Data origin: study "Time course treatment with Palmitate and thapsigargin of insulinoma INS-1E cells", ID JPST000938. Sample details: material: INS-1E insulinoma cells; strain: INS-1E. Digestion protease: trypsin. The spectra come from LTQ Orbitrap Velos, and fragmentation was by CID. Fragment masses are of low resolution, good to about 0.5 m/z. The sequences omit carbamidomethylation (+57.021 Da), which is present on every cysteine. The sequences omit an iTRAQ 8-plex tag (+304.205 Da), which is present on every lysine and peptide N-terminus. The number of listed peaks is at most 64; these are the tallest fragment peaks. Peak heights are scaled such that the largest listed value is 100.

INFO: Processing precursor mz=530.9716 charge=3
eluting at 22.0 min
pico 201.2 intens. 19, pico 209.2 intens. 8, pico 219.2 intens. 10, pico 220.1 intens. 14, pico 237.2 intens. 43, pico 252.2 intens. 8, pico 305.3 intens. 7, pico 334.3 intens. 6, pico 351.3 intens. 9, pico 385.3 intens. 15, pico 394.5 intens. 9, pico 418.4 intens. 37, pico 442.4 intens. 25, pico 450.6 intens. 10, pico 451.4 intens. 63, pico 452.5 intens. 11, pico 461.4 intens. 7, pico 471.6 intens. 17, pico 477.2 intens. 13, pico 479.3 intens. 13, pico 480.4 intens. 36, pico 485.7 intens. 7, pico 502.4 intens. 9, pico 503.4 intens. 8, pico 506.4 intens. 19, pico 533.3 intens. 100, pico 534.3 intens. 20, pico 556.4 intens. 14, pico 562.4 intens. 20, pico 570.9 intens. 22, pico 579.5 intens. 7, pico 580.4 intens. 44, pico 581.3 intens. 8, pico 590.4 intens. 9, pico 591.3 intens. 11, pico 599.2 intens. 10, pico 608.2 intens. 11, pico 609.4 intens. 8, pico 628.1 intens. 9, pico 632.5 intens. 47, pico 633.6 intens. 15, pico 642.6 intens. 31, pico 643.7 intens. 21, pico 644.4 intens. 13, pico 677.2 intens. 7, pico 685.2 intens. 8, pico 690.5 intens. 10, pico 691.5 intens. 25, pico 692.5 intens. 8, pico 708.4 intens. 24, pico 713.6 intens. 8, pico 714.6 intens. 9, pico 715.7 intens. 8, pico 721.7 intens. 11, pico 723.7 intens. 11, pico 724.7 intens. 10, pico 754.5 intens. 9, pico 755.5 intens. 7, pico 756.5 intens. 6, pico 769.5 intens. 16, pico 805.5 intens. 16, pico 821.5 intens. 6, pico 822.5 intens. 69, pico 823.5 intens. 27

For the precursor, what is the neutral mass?
Taking the proton mass 1.00728 off the m/z and then multiplying by 3 gives 1589.893 Da.

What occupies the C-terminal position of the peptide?
Lysine (K).

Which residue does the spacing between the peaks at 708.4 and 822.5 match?
The observed gap, 114.1, agrees with the residue mass of asparagine (N), 114.0.

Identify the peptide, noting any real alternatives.
1. LDVHNQEK - 99%

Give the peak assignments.
b4(2+) at 385.3, b1 at 418.4, b5(2+) at 442.4, y1 at 451.4, y1 13C at 452.5, y5(2+) at 480.4, b6(2+) at 506.4, b2 at 533.3, b2 13C at 534.3, b7(2+) at 570.9, y2 at 580.4, y2 13C at 581.3, b3 at 632.5, b3 13C at 633.6, y3-H2O at 690.5, y3-NH3 at 691.5, y3-NH3 13C at 692.5, y3 at 708.4, b4 at 769.5, y4-NH3 at 805.5, y4 at 822.5, y4 13C at 823.5

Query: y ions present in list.
y1, y2, y3, y4 and y5.

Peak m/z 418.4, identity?
Ion: b1. m/z: 418.4. Corresponds to the first residue (L), charge 1+.